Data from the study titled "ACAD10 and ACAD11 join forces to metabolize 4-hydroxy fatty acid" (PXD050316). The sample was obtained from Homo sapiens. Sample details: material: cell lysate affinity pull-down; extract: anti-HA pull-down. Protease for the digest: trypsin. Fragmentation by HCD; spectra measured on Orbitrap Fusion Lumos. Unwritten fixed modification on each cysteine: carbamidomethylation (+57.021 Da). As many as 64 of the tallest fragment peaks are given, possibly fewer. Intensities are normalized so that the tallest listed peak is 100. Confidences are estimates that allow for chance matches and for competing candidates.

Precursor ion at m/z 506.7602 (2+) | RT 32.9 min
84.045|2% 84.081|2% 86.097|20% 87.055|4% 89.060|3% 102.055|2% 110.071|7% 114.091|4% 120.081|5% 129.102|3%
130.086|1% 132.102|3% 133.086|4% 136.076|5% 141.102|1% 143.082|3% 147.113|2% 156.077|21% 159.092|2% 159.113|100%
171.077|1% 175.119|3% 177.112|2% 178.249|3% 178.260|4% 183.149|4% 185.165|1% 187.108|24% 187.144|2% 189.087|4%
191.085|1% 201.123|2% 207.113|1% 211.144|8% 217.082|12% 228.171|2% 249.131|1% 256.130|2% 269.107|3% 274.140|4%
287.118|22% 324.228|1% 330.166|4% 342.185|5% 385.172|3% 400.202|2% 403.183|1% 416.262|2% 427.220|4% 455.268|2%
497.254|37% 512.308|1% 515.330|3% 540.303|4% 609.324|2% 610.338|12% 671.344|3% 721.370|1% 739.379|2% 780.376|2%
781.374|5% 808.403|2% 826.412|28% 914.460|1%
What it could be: {"SVSELPIMH": "99%"}
Molecular formula: C44H73N11O14S
Precursor error: -0.1 ppm
Backbone bonds with an ion: 7 of 8
Order not fixed by the main ion series: S1-V2
Annotated peaks: 84.045 imm. E-H2O; 86.097 imm. L/I; 102.055 imm. E; 110.071 imm. H; 156.077 y1; 159.113 a2; 183.149 int. LP-CO; 187.108 b2; 189.087 int. SE-CO; 211.144 int. LP; 217.082 int. SE; 249.131 y4²⁺; 256.130 b3-H2O; 269.107 y2-H2O; 274.140 b3; 287.118 y2; 324.228 int. LPI; 330.166 int. SEL; 342.185 int. PIM; 385.172 b4-H2O; 400.202 y3; 403.183 b4; 427.220 int. SELP; 455.268 int. LPIM; 497.254 y4; 610.338 y5; 721.370 y6-H2O; 739.379 y6; 808.403 y7-H2O; 826.412 y7